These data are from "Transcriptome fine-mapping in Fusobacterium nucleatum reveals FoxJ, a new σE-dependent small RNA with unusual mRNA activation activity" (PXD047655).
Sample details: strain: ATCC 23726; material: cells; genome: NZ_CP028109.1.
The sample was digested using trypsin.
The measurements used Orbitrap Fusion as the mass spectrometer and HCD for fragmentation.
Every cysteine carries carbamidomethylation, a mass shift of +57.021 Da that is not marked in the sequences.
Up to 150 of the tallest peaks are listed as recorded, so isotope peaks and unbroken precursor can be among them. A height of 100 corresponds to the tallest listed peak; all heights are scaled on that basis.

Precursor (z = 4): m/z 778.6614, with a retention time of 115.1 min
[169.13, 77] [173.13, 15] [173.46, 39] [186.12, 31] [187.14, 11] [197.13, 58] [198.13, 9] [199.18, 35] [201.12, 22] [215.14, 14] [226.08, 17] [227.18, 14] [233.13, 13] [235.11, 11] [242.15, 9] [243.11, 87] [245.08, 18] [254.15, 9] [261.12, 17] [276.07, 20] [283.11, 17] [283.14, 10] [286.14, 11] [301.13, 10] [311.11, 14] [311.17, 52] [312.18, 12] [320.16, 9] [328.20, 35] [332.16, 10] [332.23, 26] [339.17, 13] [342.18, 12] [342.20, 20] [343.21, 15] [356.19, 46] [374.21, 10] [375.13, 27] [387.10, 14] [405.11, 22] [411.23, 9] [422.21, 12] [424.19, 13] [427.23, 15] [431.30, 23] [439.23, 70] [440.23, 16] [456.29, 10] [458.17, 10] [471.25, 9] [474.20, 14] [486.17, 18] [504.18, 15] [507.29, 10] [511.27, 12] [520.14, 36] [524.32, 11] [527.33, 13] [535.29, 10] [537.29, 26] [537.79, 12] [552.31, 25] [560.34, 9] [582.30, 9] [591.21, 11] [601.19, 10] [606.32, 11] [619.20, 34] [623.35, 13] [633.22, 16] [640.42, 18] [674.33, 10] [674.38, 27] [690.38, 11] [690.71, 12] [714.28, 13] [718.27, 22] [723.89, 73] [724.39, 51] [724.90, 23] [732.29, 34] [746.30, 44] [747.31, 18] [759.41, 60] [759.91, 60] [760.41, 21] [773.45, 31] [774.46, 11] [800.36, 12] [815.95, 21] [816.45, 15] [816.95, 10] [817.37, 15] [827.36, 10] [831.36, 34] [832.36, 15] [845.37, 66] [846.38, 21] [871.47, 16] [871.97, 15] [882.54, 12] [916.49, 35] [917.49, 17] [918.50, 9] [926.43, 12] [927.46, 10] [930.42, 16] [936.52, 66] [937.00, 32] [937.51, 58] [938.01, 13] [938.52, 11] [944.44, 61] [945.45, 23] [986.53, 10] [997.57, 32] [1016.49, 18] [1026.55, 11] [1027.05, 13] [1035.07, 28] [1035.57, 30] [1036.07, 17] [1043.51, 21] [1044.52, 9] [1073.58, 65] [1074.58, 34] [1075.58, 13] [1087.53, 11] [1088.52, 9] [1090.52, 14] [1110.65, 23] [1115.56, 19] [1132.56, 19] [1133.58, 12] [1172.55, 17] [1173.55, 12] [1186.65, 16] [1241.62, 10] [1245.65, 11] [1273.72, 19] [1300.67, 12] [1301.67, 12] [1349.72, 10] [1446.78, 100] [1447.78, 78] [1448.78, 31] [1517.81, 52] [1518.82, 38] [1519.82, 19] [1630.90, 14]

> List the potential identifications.
LLDECDVVVPVNQIAPYLHYVNEVGKK
Est. probability: 0.99

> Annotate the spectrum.
332.23 y3 +GKK, 431.30 y4 +V, 560.34 y5 +E, 674.38 y6 +N, 773.45 y7 +V, 936.52 y8 +Y, 1073.58 y9 +H, 537.29 y9(2+), 1186.65 y10 +L, 1349.72 y11 +Y, 1446.78 y12 +P, 723.89 y12(2+), 1517.81 y13 +A, 759.41 y13(2+), 1630.90 y14 +I, 815.95 y14(2+), 937.00 y16(2+) +NQ, 986.53 y17(2+) +V, 1035.07 y18(2+) +P, 690.38 y18(3+), 227.18 b2 +LL, 342.20 b3 +D, 471.25 b4 +E, 746.30 b6 +CD, 845.37 b7 +V, 944.44 b8 +V, 1043.51 b9 +V, 871.47 y15-NH3(2+), 1026.55 y18-NH3(2+), 827.36 b7-H2O, 926.43 b8-H2O, 199.18 a2, 817.37 a7, 286.14 internal EVG, 311.17 internal PVN, 332.16 internal APY, 342.18 internal VNQ, 356.19 internal NQI, 374.21 internal PYL, 375.13 internal CDV, 387.10 internal DEC-H2O, 405.11 internal DEC, 427.23 internal NQIA, 439.23 internal PVNQ, 474.20 internal CDVV, 504.18 internal ECDV, 511.27 internal PYLH, 520.14 internal DECD, 552.31 internal PVNQI, 623.35 internal PVNQIA, 674.33 internal PYLHY, 312.18 internal PVN isotope, 440.23 internal PVNQ isotope, 537.79 y9(2+) isotope, 690.71 y18(3+) isotope, 724.39 y12(2+) isotope, 724.90 y12(2+) 2nd isotope, 747.31 b6 isotope, 759.91 y13(2+) isotope, 760.41 y13(2+) 2nd isotope, 774.46 y7 isotope, 816.45 y14(2+) isotope, 816.95 y14(2+) 2nd isotope, 846.38 b7 isotope, 871.97 y15-NH3(2+) isotope, 937.51 y16(2+) isotope, 938.01 y16(2+) 2nd isotope, 938.52 y16(2+) 3rd isotope, 945.45 b8 isotope, 1027.05 y18-NH3(2+) isotope, 1035.57 y18(2+) isotope, 1036.07 y18(2+) 2nd isotope, 1044.52 b9 isotope, 1074.58 y9 isotope, 1075.58 y9 2nd isotope, 1447.78 y12 isotope, 1448.78 y12 2nd isotope, 1518.82 y13 isotope, 1519.82 y13 2nd isotope

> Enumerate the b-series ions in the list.
b2, b3, b4, b6, b7, b8 and b9.

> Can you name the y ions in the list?
y3, y4, y5, y6, y7, y8, y9, y10, y11, y12, y13, y14, y16, y17 and y18.

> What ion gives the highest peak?
The signal at m/z 1446.78 is annotated y12: the last 12 residues (PYLHYVNEVGKK), charge 1+.